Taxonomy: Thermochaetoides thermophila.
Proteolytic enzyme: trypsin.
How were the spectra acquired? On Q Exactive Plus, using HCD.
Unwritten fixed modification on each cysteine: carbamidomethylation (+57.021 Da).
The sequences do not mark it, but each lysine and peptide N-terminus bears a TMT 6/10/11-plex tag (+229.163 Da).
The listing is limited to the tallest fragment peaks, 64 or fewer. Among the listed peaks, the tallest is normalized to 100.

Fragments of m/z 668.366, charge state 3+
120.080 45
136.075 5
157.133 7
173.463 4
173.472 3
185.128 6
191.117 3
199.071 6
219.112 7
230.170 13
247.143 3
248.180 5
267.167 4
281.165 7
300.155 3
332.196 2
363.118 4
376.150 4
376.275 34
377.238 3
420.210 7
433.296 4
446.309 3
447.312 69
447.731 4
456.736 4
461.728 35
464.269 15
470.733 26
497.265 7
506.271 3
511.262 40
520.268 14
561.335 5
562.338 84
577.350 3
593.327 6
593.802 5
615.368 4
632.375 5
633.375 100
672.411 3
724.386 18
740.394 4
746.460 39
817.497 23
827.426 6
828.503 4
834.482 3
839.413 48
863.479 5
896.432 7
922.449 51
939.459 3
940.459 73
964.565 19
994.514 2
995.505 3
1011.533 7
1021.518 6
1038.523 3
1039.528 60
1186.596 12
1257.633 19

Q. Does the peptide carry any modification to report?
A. No modifications to list.

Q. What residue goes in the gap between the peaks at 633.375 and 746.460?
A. Between the peaks lies a gap of 113.085, matching leucine or isoleucine (L/I), for which the residue mass is 113.084.

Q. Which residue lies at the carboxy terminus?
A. K = lysine.

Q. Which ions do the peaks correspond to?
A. 376.28 = y1 | 447.31 = y2 | 562.34 = y3 | 633.38 = y4 | 746.46 = y5 | 817.50 = y6 | 964.57 = y7 | 377.24 = b1 | 464.27 = b2 | 724.39 = b4 | 839.41 = b5 | 940.46 = b6 | 1039.53 = b7 | 1186.60 = b8 | 1257.63 = b9 | 615.37 = y4-H2O | 922.45 = b6-H2O | 1021.52 = b7-H2O | 1011.53 = a7 | 157.13 = int. AI-CO | 185.13 = int. AI | 191.12 = int. FA-CO | 219.11 = int. FA | 247.14 = int. VF | 300.16 = int. IAD | 332.20 = int. FAI | 376.15 = int. PYD | 120.08 = Imm-F | 136.08 = Imm-Y | 230.17 = cleaved tag

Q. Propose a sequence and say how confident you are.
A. FSPYDTVFAIADAK
Estimated confidence: firm, 99%

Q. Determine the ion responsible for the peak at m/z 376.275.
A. mz=376.275; ion=y1; description=the last residue (K), charge 1+

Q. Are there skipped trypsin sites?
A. No site was missed.

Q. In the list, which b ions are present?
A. b1, b2, b4, b5, b6, b7, b8 and b9.